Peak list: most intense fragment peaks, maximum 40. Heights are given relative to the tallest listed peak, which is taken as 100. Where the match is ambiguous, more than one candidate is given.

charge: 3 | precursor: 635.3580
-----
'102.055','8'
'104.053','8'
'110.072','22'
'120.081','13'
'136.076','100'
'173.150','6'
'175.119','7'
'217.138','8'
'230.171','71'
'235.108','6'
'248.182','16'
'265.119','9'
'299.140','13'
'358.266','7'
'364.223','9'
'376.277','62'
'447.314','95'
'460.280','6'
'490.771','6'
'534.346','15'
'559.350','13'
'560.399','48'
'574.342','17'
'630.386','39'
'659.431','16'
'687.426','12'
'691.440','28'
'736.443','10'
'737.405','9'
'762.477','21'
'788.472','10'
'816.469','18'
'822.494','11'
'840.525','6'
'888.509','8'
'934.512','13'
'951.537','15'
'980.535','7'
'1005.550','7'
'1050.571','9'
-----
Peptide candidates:
1) K[+229.1629]SEIEYYAMLAK[+229.1629], moderate
2) [+229.1629]-KSEIEYYAMLAK[+229.1629], very weak
Too few site-determining ions to place the modification firmly.
From protein: Large ribosomal subunit protein eL30 (RPL30, P62888) | Position in protein: 57-68 | Organism: Homo sapiens | Neutral mass: 1903.052 Da
Matched peaks (top candidate): 102.055 [E immonium], 104.053 [M immonium], 136.076 [Y immonium], 230.171 [tag ion], 235.108 [int YA], 358.266 [y1-H2O], 376.277 [y1], 447.314 [y2], 560.399 [y3], 574.342 [b3], 659.431 [a4], 687.426 [b4], 691.440 [y4], 762.477 [y5], 788.472 [a5], 816.469 [b5]

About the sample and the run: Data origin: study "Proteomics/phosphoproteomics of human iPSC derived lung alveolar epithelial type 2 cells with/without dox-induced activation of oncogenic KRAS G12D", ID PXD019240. The sample is from Homo sapiens. Conditions of this sample: strain: iPSC line with NKX2-1 GFP and SFTPC tdTomato reporters; material: iPSC-derived alveolar epithelial type 2 cells; genotype: doxycycline-inducible KRAS G12D in AAVS1; extract: whole proteome; tmt mix: doxycycline vs vehicle. The digestion used trypsin. Instrument of acquisition: Q Exactive HF-X. Multiply charged fragments may be listed at their singly charged m/z, since the data were charge-deconvoluted.